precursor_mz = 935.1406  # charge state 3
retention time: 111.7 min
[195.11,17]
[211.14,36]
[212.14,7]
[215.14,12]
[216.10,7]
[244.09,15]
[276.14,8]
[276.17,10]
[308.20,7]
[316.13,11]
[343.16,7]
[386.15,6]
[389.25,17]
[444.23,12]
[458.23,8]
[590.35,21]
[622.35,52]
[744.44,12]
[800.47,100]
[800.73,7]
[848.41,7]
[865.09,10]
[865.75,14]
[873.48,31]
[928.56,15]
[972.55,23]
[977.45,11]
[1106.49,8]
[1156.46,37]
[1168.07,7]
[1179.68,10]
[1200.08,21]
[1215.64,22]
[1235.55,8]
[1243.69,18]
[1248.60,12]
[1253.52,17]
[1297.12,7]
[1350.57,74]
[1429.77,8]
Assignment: PLPPPPTQTEEEEDPAM(+15.99)KPQSVLTR
Est. probability: 0.90
Modified residues: oxidation on M17
Elemental formula: C121H195N31O43S
Calculated mass: 2802.3746 Da
Neutral mass: 2802.400 Da
Fragment assignments: {"internal-PP": 195.11, "b2": 211.14, "internal-LT": 215.14, "internal-QS": 216.10, "internal-M(+15.99)K": 276.14, "y2": 276.17, "b3": 308.20, "internal-PAM(+15.99)": 316.13, "y3": 389.25, "internal-PAM(+15.99)K": 444.23, "y11-CH4SO^2+": 590.35, "y11^2+": 622.35, "y7": 800.47, "y23^3+": 865.09, "y8": 928.56, "y11-CH4SO": 1179.68, "y21^2+": 1200.08, "y11": 1243.69, "y22^2+": 1248.60, "y23^2+": 1297.12}

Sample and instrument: Species: Homo sapiens. Sample conditions: material: cell line; strain: CAOV3. The sample was digested using trypsin. Peptide fragmentation: HCD.